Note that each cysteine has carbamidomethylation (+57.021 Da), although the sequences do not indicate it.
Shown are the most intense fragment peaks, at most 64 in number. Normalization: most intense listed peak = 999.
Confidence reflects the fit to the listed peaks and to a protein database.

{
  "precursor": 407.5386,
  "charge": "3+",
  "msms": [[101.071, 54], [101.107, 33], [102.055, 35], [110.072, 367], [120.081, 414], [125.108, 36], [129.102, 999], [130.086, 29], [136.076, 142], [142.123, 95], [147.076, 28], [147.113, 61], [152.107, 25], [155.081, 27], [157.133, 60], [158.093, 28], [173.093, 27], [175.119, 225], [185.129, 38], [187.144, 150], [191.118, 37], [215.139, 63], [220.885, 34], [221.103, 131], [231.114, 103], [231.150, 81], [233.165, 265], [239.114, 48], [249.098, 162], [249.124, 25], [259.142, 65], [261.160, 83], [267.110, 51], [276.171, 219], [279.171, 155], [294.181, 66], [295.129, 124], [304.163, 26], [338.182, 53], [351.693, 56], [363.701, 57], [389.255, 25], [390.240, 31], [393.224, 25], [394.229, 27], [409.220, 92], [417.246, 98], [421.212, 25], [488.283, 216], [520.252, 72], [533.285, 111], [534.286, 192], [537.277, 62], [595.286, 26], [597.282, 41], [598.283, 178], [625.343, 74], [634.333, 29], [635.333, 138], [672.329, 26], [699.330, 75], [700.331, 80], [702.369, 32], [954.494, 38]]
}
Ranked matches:
  EHLDTHALER, 99%
PTMs: none
Chemical formula: C51H81N17O18
Calculated mass: 1219.5945 Da
Precursor mass error: -0.5 ppm
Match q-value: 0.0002
Neutral mass: 1219.594 Da
Peaks accounted for:
a1 102.055
immonium H 110.072
y1-NH3 158.093
y1 175.119
a2 239.114
b2-H2O 249.098
b2 267.110
y2 304.163
y6(2+) 363.701
y3 417.246
y7(2+) 421.212
y4 488.283
y9-H2O(2+) 537.277
y5 625.343
y8 954.494

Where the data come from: For digestion, trypsin was used. Tandem mass spectra were obtained on Orbitrap Fusion. Multiply charged fragments may be listed at their singly charged m/z, since the data were charge-deconvoluted.